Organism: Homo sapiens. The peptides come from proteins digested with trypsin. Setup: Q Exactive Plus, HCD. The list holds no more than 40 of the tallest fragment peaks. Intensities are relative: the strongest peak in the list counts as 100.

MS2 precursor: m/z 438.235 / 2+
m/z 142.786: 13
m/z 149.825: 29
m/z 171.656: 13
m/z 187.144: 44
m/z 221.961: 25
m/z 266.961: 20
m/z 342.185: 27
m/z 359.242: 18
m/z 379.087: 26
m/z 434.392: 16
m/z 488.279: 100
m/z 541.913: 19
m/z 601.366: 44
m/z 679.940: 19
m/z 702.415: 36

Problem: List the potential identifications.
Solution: [+42.0106]-MTLEAIR (firm)

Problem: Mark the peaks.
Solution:
y(3) 359.242
y(4) 488.279
y(5) 601.366
y(6) 702.415

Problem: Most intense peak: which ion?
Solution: Ion: y(4). m/z: 488.279. Corresponds to the last 4 residues (EAIR), charge 1+.

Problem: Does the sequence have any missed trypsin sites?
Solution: None present.

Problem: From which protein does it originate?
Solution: Methylthioribose-1-phosphate isomerase (MRI1, Q9BV20), residues 1 to 7.